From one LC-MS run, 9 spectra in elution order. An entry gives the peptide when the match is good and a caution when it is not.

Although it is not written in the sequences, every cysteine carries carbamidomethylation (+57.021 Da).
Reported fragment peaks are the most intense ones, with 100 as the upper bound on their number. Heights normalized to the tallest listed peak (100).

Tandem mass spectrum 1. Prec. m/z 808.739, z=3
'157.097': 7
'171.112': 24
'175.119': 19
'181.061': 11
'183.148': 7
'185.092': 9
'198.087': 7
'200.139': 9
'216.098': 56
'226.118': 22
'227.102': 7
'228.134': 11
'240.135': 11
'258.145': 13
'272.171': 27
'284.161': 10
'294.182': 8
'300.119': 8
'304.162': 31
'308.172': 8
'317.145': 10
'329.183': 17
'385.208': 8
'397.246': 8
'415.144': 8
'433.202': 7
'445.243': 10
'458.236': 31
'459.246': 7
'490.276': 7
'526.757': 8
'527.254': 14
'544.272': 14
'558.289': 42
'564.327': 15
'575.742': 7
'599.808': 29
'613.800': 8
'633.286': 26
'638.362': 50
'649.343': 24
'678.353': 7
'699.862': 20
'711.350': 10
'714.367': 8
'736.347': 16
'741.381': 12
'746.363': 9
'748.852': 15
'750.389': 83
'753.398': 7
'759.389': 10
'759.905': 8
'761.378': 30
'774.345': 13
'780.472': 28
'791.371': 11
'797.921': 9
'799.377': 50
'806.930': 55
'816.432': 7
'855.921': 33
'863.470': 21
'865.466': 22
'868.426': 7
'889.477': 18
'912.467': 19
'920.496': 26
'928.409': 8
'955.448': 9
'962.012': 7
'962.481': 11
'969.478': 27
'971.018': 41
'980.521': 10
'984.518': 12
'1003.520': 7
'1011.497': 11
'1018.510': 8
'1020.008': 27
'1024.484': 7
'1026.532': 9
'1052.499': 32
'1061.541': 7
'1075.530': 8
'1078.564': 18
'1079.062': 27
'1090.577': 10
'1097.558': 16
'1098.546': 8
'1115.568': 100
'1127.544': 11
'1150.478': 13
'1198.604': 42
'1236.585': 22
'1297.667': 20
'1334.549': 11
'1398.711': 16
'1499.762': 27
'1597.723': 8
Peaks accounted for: {"171.112": "b2", "175.119": "y1", "198.087": "SQ-18 internal", "200.139": "KA internal", "216.098": "SQ internal", "227.102": "PE internal", "228.134": "NL internal", "240.135": "b3-18", "258.145": "b3", "304.162": "y2", "317.145": "y5^2", "329.183": "ISQ internal", "433.202": "y3", "445.243": "y7^2", "558.289": "y9^2", "599.808": "y10-98^2", "633.286": "y5", "649.343": "y11-98^2", "699.862": "y12-98^2", "714.367": "b7", "748.852": "y12^2", "750.389": "y13-98^2", "761.378": "y6", "799.377": "y13^2", "806.930": "y14-98^2", "855.921": "y14^2", "863.470": "y15-98^2", "889.477": "y7", "912.467": "y15^2", "920.496": "y16-98^2", "969.478": "y16^2", "971.018": "y17-98^2", "1011.497": "y17-17^2", "1018.510": "y8", "1020.008": "y17^2", "1052.499": "b19-17^2", "1075.530": "y18-17^2", "1078.564": "y19-98^2", "1079.062": "y19-98^2 13C", "1097.558": "y9-18", "1098.546": "y9-17", "1115.568": "y9", "1127.544": "y19^2", "1198.604": "y10-98", "1297.667": "y11-98", "1398.711": "y12-98", "1499.762": "y13-98", "1597.723": "y13"}
Interpretation: GISQTNLITTVT[Phospho]PEKKAEEER
Reliability: secure
Runners-up: n/a
Intensity explained: 65%

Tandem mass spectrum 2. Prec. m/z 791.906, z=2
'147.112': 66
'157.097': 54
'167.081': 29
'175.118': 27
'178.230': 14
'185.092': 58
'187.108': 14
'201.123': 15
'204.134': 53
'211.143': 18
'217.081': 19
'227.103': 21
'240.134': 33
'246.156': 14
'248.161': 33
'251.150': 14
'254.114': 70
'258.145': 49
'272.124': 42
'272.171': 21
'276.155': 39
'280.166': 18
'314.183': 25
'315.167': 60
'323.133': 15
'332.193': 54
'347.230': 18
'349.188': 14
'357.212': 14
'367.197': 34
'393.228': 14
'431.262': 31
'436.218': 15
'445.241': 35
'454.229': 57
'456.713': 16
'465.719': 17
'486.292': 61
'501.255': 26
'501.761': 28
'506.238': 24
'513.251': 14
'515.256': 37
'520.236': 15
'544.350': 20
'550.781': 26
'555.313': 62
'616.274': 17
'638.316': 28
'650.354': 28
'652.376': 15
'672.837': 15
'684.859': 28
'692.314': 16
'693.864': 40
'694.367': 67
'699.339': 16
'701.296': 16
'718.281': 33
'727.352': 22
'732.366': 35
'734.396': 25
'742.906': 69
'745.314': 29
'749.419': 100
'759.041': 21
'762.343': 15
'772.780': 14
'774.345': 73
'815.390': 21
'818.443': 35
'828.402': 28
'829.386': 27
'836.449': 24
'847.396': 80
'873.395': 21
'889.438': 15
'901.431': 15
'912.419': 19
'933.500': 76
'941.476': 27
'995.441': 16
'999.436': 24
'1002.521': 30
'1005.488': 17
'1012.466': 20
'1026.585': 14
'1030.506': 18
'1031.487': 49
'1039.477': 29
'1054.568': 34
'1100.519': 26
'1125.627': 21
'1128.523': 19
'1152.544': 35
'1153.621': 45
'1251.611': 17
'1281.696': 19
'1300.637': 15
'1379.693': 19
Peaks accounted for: {"147.112": "y1", "187.108": "y2-17", "204.134": "y2", "314.183": "y3-18", "315.167": "y3-17", "332.193": "y3", "431.262": "y4", "454.229": "y8-18^2", "520.236": "b8^2", "544.350": "y5", "727.352": "b6-98", "742.906": "precursor-98^2", "828.402": "b7-98", "941.476": "b8-98", "1039.477": "b8", "1054.568": "b9-98", "1152.544": "b9", "1153.621": "b10-98", "1251.611": "b10", "1281.696": "b11-98", "1379.693": "b11"}
Interpretation: ILDRCS[Phospho]TILVQGK
Reliability: favoured
Runners-up: ILDRCST[Phospho]ILVQGK, outside chance
These differ only in where the modification sits.

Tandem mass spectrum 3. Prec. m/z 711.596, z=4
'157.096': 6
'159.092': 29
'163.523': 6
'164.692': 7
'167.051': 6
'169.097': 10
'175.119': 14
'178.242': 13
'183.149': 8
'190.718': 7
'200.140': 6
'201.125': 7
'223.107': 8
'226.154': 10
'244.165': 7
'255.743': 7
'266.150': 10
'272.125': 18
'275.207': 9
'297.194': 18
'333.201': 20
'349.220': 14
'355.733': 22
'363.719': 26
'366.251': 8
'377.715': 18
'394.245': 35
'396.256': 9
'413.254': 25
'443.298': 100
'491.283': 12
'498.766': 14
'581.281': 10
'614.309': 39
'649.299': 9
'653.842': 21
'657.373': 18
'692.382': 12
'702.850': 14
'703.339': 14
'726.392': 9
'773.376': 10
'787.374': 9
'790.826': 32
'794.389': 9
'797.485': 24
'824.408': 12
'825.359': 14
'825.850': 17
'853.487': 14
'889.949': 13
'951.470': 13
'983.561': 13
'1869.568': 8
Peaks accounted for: {"159.092": "immonium W", "226.154": "b2", "266.150": "PPA internal", "275.207": "y2", "297.194": "PAK internal", "355.733": "y7^2", "366.251": "a4", "377.715": "b8-98^2", "394.245": "b4", "443.298": "y4", "491.283": "b10-98^2", "657.373": "b7-98", "726.392": "y14-98^2", "797.485": "y8", "853.487": "b9-98", "951.470": "b9", "983.561": "y9"}
Interpretation: KPPAPPS[Phospho]PVQSQS[Phospho]PSTNWSPAVPAKK
Reliability: favoured
Runners-up: KPPAPPS[Phospho]PVQSQSPS[Phospho]TNWSPAVPAKK, outside chance
These differ only in where the modification sits.

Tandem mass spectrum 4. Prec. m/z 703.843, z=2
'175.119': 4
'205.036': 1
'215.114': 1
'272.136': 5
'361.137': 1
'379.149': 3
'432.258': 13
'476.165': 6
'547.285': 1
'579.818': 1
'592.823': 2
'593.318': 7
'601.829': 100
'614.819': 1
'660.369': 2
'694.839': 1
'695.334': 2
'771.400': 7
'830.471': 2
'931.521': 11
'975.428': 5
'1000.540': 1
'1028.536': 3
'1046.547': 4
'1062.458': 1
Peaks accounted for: {"175.119": "y1", "215.114": "y2-17", "432.258": "y4", "694.839": "precursor-18^2", "695.334": "precursor-17^2", "975.428": "b9", "1062.458": "b10"}
Interpretation: TLRGPS[Phospho]EGPSLGR
Reliability: favoured
Runners-up: T[Phospho]LRGPSEGPSLGR, outside chance; TLRGPSEGPS[Phospho]LGR, outside chance
These differ only in where the modification sits.

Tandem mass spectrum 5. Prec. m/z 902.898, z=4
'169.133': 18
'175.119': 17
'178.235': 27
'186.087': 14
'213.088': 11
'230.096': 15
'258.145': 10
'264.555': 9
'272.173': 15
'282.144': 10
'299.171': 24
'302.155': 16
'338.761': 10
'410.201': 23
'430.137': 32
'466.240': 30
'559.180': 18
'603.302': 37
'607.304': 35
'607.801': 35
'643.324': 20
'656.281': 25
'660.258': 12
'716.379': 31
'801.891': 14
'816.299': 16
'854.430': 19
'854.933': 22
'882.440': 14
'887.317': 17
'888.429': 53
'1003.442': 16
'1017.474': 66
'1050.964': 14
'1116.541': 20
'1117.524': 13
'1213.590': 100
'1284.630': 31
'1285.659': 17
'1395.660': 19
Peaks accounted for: {"175.119": "y1", "186.087": "b2", "282.144": "b3-17", "299.171": "b3", "302.155": "y4^2", "410.201": "b4-17", "430.137": "PCGD internal", "466.240": "y3", "559.180": "PCGDE internal", "603.302": "y4", "607.304": "y10^2", "607.801": "y10^2 13C", "716.379": "y5", "882.440": "b8-17", "888.429": "y7", "1017.474": "y8", "1116.541": "y9", "1213.590": "y10", "1284.630": "y11", "1395.660": "y12-18"}
Interpretation: QGLQMDILKS[Phospho]EGEPCGDEGAEAPVEGDIHYQR
Reliability: probable
Runners-up: n/a
Intensity explained: 66%

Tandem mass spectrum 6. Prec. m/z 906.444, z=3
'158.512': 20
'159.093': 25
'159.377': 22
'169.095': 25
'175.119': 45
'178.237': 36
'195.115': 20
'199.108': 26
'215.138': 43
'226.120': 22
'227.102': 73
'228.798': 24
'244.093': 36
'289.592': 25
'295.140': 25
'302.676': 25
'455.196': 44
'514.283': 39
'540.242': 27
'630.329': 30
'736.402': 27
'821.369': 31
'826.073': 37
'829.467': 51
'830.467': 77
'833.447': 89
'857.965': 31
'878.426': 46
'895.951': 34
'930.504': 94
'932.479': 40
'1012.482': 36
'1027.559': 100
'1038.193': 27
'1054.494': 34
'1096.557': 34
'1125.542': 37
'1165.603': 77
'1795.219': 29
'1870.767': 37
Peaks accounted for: {"175.119": "y1", "226.120": "GPA internal", "244.093": "b2", "455.196": "b5-18", "514.283": "y9^2", "736.402": "y6", "833.447": "y7", "930.504": "y8", "1027.559": "y9"}
Interpretation: DQTGALGPAPGASILS[Phospho]SSPPPPSTLYR
Reliability: outside chance
Runners-up: DQTGALGPAPGASILSSS[Phospho]PPPPSTLYR, outside chance; DQT[Phospho]GALGPAPGASILSSSPPPPSTLYR, outside chance; DQTGALGPAPGASILSS[Phospho]SPPPPSTLYR, outside chance
These differ only in where the modification sits.

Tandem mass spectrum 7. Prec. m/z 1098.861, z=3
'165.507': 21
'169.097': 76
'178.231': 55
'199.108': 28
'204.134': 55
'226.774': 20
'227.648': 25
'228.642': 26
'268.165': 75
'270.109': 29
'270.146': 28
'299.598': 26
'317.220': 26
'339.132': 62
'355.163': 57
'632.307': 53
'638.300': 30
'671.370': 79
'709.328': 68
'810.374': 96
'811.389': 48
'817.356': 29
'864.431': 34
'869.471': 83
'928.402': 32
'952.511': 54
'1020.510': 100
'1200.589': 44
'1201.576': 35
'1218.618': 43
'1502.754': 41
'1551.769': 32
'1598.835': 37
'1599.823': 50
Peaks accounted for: {"169.097": "PA internal", "199.108": "TP internal", "204.134": "y2", "268.165": "PAV internal", "270.109": "PGD internal", "270.146": "ATP internal", "317.220": "y3", "355.163": "b7^2", "638.300": "b6", "671.370": "y6", "709.328": "b7", "810.374": "b8", "869.471": "y8", "952.511": "y9-98", "1020.510": "b10", "1200.589": "b12-18", "1201.576": "b12-17", "1218.618": "b12", "1598.835": "b16"}
Interpretation: GDLSQHATPLPTPAVLPGDS[Phospho]PIT[Phospho]PTPEQIGK
Reliability: probable
Runners-up: n/a
Intensity explained: 65%

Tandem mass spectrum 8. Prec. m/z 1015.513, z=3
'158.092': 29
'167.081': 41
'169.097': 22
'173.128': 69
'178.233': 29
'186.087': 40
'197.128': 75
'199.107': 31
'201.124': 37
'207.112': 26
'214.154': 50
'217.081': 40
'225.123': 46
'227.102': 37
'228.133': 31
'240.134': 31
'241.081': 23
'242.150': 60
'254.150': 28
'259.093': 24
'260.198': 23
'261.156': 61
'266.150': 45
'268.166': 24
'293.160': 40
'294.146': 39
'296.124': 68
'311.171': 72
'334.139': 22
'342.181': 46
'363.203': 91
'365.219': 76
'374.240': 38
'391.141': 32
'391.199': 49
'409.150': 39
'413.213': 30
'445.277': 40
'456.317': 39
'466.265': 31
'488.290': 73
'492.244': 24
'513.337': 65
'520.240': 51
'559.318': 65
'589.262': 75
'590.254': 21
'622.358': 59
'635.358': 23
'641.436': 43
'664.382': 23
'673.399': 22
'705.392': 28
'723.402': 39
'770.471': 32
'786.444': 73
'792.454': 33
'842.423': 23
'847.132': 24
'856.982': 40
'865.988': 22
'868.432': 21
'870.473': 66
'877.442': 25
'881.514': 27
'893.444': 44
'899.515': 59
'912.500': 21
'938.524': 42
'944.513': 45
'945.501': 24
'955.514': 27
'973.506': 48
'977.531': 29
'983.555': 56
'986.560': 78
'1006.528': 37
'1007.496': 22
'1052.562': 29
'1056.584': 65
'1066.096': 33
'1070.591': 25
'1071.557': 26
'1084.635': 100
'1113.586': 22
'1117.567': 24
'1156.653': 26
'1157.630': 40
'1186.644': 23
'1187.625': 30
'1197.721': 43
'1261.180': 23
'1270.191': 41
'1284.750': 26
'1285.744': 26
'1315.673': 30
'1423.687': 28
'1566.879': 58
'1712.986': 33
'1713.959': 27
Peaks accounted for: {"214.154": "a2", "225.123": "b2-17", "242.150": "b2", "268.166": "GPL internal", "311.171": "b3-98", "334.139": "FGE internal", "391.141": "b3-18", "409.150": "b3", "456.317": "y4", "513.337": "y5", "641.436": "y6", "770.471": "y7", "792.454": "y15^2", "856.982": "y16-18^2", "865.988": "y16^2", "881.514": "y8-18", "899.515": "y8", "986.560": "y18^2", "1056.584": "y20-98^2", "1084.635": "y10", "1156.653": "y22-98^2", "1197.721": "y11", "1284.750": "y12", "1285.744": "y12 13C", "1566.879": "y15-17", "1713.959": "y16-17"}
Interpretation: QLS[Phospho]PESLGT[Phospho]LQFGELSLGKEEKGPLVK
Reliability: uncertain
Runners-up: QLS[Phospho]PES[Phospho]LGTLQFGELSLGKEEKGPLVK, uncertain
These differ only in where the modification sits.
Another precursor seems to contribute: TVPPAVTGVTFLSGGQSEEEASINLNAINK, charge 3, m/z 1015.19; its peaks: b2 201.124, y2 261.156, y3 374.240, y4 445.277, b5 466.265, y5 559.318, b8 723.402, y7 786.444, b11 1070.591, y11 1186.644

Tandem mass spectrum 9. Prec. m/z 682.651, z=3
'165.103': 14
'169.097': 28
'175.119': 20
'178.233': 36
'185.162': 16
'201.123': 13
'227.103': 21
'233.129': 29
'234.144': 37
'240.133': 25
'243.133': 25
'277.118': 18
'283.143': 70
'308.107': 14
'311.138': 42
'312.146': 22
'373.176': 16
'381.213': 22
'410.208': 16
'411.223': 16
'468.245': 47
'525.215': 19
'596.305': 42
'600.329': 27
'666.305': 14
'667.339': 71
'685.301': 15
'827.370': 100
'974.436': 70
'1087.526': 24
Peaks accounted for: {"234.144": "y2", "243.133": "EL internal", "277.118": "FE internal", "283.143": "a2", "308.107": "FC internal", "311.138": "b2", "381.213": "y3", "410.208": "b3", "468.245": "y4", "596.305": "y5", "667.339": "y6", "827.370": "y7", "974.436": "y8", "1087.526": "y9"}
Interpretation: YFVSEGFELFCAQSFSK
Reliability: secure
Runners-up: n/a
Intensity explained: 65%

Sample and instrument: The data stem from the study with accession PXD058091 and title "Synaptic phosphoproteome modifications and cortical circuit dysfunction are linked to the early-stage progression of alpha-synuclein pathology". The sample comes from Mus musculus. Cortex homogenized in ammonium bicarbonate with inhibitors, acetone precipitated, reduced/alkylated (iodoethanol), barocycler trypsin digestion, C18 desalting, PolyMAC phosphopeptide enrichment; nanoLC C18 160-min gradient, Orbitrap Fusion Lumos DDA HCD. The protease used was trypsin. Data were collected with HCD fragmentation on Orbitrap Fusion Lumos.